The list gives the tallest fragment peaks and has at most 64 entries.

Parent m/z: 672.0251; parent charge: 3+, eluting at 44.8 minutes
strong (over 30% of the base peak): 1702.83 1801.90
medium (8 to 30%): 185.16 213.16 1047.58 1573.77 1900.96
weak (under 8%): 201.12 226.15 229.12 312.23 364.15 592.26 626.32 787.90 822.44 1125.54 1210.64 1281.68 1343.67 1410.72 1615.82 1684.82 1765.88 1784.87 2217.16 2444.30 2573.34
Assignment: LVVEYEAYPKPVHRQW - confident
Precursor mass error: +3.1 ppm; Intensity explained: 84%; Bond coverage: 9 of 15; Order not fixed by the main ion series: E4-Y5, P9-K10, P11-V12, H13-W16
Annotation:
185.16  a2
201.12  internal VE-CO
213.16  b2
226.15  internal PK
229.12  internal VE
312.23  b3
364.15  internal YEA
626.32  y4
822.44  y6
1047.58  y8
1210.64  y9
1281.68  y10
1410.72  y11
1684.82  y13-H2O
1702.83  y13
1784.87  y14-NH3
1801.90  y14
1900.96  y15

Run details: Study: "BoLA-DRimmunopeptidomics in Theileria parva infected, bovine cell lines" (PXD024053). Organism: Bos taurus. The peptides were measured without protease digestion.